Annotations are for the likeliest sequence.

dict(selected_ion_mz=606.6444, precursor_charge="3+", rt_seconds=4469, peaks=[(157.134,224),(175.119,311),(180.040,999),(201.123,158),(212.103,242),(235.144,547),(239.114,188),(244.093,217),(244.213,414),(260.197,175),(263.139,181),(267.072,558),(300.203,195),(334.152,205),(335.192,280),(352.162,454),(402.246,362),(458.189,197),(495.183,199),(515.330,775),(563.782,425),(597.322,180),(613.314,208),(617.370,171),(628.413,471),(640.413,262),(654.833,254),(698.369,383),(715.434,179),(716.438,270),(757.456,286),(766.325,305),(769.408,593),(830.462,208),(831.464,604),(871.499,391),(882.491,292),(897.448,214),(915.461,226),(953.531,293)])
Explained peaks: 335.192 is y3 | 597.322 is y5 | 698.369 is y6 | 769.408 is y7 | 882.491 is y8 | 953.531 is y9 | 263.139 is b2 | 766.325 is b7 | 235.144 is a2
Candidate peptides: {"YVSDTEAVAIATYVTSK": "99%"}
Mods: none | Calculated mass: 1816.9095 Da | Precursor mass error: +1.0 ppm | Intensity explained: 23% | Backbone bonds with an ion: 8 of 16 | Protein's organism: Entamoeba histolytica

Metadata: The biological material was derived from Entamoeba histolytica HM-1:IMSS. Recorded for this sample: strain: HM-1:IMSS; material: trophozoites; genotype: empty vector (pEhEx-HA mock); treatment: DSP crosslinking; medium: BIS medium; extract: anti-HA co-immunoprecipitation eluate. Proteins were subjected to digestion with trypsin. These spectra were measured on Orbitrap Fusion Lumos.